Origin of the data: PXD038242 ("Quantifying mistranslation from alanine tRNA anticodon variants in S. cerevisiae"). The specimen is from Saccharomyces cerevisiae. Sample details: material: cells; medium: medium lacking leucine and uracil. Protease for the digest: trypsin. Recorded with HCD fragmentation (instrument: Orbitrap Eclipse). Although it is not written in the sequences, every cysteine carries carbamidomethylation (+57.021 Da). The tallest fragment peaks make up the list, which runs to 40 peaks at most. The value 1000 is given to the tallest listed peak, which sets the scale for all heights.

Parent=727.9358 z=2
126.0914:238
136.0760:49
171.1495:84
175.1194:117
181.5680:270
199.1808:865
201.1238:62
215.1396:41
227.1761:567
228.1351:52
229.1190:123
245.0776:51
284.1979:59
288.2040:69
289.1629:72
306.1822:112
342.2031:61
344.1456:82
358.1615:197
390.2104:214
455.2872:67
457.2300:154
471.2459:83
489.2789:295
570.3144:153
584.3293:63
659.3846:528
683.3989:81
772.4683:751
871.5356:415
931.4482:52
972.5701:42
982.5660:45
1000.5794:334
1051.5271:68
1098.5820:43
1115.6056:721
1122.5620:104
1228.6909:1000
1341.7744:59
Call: IILDEVIK(ac)VTNR
Confidence: 99%
Modifications: acetylation on K8; Elemental formula: C65H115N17O20; Mass error: +4.5 ppm; Explained intensity: 87%; Backbone bonds with an ion: 11 of 11; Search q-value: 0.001; Organism: Saccharomyces cerevisiae; Observed mass: 1453.857 Da; Cleavage: one end was not made by the enzyme; Order not shown by the fragments: none
Ions assigned: 126.0914 [K(ac)-NH3 immonium], 175.1194 [y1], 199.1808 [a2], 201.1238 [internal VT], 227.1761 [b2], 229.1190 [internal LD], 245.0776 [internal DE], 284.1979 [internal IK(ac)], 289.1629 [y2], 342.2031 [internal ILD], 344.1456 [internal DEV], 358.1615 [internal LDE], 390.2104 [y3], 455.2872 [b4], 457.2300 [internal LDEV], 471.2459 [internal ILDE], 489.2789 [y4], 584.3293 [b5], 659.3846 [y5], 683.3989 [b6], 772.4683 [y6], 871.5356 [y7], 982.5660 [y8-H2O], 1000.5794 [y8], 1098.5820 [y9-NH3], 1115.6056 [y9], 1228.6909 [y10], 1341.7744 [y11]